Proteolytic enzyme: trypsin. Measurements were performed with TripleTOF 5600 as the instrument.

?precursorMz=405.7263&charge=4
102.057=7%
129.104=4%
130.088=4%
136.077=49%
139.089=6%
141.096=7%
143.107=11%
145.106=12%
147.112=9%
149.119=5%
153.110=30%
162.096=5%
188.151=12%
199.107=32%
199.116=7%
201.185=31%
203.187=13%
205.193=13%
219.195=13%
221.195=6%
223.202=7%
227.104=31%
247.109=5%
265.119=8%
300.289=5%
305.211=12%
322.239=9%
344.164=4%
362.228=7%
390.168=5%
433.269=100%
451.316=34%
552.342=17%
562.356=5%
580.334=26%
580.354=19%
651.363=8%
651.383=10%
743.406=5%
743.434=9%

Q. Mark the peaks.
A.
m/z 451.316: y(1)
m/z 580.354: y(2)
m/z 743.434: y(3)
m/z 433.269: b(1)
m/z 580.334: b(2)
m/z 651.383: b(3)
m/z 562.356: y(2)-H2O
m/z 552.342: a(2)
m/z 136.077: Y immonium
m/z 305.211: tag ion

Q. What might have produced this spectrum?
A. [iTRAQ8plex]-QFAPEYEK[iTRAQ8plex]
Conf.: high, 99%

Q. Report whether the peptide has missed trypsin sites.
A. No missed cleavages.

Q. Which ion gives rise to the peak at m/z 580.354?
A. Ion y(2) is the peak at m/z 580.354: the last 2 residues (EK), charge 1+.

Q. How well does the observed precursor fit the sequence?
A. Since the calculated m/z is 405.7277, the error works out to -3.4 ppm.

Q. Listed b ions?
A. b1, b2 and b3.